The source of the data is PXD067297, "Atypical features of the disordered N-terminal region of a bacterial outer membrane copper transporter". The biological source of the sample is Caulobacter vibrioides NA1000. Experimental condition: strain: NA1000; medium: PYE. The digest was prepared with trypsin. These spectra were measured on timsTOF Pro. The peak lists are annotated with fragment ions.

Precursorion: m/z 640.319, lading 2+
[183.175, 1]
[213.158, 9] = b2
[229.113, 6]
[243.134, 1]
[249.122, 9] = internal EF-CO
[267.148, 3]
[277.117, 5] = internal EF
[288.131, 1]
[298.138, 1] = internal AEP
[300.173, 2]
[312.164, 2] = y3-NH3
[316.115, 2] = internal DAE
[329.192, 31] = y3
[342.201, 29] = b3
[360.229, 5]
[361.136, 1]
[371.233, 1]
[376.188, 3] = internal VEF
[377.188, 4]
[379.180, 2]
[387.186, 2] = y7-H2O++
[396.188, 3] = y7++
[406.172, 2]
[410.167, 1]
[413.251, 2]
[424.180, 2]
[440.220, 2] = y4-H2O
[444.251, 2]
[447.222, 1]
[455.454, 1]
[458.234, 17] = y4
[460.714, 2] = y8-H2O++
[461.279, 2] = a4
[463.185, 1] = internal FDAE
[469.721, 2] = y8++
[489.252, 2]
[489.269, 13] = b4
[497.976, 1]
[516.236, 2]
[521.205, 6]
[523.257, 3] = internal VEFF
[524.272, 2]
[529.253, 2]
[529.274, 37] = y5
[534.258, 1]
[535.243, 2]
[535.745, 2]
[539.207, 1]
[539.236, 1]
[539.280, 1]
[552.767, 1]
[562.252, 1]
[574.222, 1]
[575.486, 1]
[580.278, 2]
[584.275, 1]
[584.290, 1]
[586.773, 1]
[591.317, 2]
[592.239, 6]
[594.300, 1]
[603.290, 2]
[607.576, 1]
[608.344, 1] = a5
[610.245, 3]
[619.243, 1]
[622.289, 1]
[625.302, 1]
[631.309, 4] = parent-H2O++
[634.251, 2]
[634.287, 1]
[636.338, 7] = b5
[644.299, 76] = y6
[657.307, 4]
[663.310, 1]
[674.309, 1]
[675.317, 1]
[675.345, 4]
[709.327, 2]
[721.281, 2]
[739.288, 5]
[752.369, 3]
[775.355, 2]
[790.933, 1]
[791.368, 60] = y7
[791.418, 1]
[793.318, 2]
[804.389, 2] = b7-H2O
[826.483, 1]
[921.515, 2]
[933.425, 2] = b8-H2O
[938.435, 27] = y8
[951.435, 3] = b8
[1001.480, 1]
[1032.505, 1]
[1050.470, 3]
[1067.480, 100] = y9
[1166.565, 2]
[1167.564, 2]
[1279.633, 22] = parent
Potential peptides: {"IVEFFDAEPGR": "99%"}
Chemical formula: C59H86N14O18; Calculated monoisotopic mass: 1278.6245 Da; Matched intensity: 78%; Bonds covered: 7 of 10; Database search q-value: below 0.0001; Residues whose order the peaks leave open: I1-V2, P9-R11